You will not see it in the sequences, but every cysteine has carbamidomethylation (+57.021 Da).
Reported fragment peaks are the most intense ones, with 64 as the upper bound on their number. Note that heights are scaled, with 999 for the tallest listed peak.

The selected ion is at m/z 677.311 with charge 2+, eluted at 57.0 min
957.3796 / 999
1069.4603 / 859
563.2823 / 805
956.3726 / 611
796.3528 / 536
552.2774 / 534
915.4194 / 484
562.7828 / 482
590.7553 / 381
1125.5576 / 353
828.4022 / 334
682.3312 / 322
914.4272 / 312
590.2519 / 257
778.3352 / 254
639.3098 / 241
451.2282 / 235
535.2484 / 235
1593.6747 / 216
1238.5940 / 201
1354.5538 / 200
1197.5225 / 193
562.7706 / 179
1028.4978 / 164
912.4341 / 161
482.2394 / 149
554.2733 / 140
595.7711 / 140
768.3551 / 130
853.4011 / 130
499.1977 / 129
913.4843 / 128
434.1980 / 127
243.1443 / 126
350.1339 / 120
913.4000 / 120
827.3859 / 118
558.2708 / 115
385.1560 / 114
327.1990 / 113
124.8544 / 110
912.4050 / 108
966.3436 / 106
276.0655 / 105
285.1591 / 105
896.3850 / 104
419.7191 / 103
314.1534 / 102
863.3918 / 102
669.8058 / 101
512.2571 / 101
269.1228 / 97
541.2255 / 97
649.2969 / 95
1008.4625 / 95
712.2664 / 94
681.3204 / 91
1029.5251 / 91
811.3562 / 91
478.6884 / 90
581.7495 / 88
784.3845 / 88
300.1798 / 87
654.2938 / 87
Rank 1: GVQLCDETFER [0.99]
Chemical formula: C56H88N16O21S
Monoisotopic mass: 1352.6031 Da
Share of listed intensity explained: 34%
Bonds covered: 7 of 10
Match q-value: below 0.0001
Species: Schizosaccharomyces pombe
Neutral mass: 1352.607 Da
Labelled peaks: y8 (1069.4603), y7 (956.3726), y6 (796.3528), y4 (552.2774), y9-NH3++ (590.7553), y9-H2O++ (590.2519), y6-H2O (778.3352), y3 (451.2282), y4-NH3 (535.2484), y9 (1197.5225), y3-NH3 (434.1980), b5 (558.2708), b3 (285.1591), y5 (681.3204), y7++ (478.6884)

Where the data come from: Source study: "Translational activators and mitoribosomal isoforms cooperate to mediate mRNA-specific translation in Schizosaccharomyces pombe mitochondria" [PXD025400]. The biological material was derived from Schizosaccharomyces pombe 927. Experimental condition: material: mitochondria; extract: anti-cMyc immunoprecipitate. For digestion, trypsin was used. Which instrument? timsTOF Pro.